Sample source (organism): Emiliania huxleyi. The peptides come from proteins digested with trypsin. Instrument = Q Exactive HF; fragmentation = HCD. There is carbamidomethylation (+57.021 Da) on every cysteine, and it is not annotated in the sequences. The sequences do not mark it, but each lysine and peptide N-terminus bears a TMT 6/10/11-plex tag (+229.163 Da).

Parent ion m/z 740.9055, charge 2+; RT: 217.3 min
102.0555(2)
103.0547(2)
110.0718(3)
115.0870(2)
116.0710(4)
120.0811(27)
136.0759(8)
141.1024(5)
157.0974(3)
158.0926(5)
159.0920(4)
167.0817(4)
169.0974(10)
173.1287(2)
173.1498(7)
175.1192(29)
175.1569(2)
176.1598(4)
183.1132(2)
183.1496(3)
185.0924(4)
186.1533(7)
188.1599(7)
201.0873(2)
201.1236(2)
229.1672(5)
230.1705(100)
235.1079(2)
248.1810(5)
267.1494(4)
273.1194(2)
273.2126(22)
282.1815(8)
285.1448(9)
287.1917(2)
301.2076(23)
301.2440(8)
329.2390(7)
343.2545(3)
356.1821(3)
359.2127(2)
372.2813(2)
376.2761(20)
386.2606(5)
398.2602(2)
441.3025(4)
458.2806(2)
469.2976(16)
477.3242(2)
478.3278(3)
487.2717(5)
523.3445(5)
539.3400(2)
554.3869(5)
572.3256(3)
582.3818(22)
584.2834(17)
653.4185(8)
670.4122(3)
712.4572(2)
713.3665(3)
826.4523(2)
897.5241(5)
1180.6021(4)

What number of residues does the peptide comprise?
11 residues in total.

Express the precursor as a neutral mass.
It is 1479.796 Da, since (m/z − 1.00728) × 2 gives that value.

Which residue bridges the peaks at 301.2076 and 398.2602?
Gap of 97.0526 observed, consistent with residue mass 97.0528 for proline (P).

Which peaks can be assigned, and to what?
175.1192 = y1, 584.2834 = y4, 1180.6021 = y10, 301.2076 = b1, 398.2602 = b2, 469.2976 = b3, 582.3818 = b4, 897.5241 = b7, 158.0926 = y1-NH3, 273.1194 = y2-NH3, 273.2126 = a1, 441.3025 = a3, 554.3869 = a4, 282.1815 = int PAL, 120.0811 = immonium F, 230.1705 = intact tag

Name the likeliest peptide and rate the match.
1. APALLSDFFDR, near certain, 99%

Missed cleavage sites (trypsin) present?
No.

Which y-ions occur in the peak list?
y1, y4 and y10.